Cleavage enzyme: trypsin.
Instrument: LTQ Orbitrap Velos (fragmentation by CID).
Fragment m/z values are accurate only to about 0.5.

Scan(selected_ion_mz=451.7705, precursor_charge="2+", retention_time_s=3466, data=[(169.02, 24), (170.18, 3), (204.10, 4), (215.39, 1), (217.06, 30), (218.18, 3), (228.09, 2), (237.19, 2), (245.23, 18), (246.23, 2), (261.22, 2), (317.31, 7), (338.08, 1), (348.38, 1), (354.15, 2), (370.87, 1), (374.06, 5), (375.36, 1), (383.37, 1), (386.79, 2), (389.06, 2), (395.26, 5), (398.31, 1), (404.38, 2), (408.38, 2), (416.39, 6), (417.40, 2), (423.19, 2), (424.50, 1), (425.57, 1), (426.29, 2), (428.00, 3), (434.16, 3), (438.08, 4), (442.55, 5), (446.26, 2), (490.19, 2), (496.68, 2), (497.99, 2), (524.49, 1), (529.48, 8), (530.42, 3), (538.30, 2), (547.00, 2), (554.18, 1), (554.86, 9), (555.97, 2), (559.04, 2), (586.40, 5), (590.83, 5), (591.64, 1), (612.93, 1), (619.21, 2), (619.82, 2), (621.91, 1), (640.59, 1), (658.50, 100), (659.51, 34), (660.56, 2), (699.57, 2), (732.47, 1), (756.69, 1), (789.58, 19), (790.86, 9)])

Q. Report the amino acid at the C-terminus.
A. Lysine (K)

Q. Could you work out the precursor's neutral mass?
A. 901.526 Da, found by subtracting 1.00728 from the m/z and multiplying the difference by 2.

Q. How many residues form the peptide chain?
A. The peptide has 8 residues.

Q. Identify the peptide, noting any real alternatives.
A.
- IMELVLGK, probability 99%

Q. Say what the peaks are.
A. 204.10 -> y2, 317.31 -> y3, 416.39 -> y4, 529.48 -> y5, 658.50 -> y6, 789.58 -> y7, 245.23 -> b2, 586.40 -> b5, 417.40 -> y4 iso1, 530.42 -> y5 iso1, 659.51 -> y6 iso1

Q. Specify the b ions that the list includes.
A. b2 and b5.

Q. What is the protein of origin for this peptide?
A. PR domain zinc finger protein 15 (PRDM15, P57071), residues 314 to 321.

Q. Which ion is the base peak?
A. Assignment for m/z 658.50: y6, i.e. the last 6 residues (ELVLGK), charge 1+.

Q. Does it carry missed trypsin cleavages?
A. None were missed.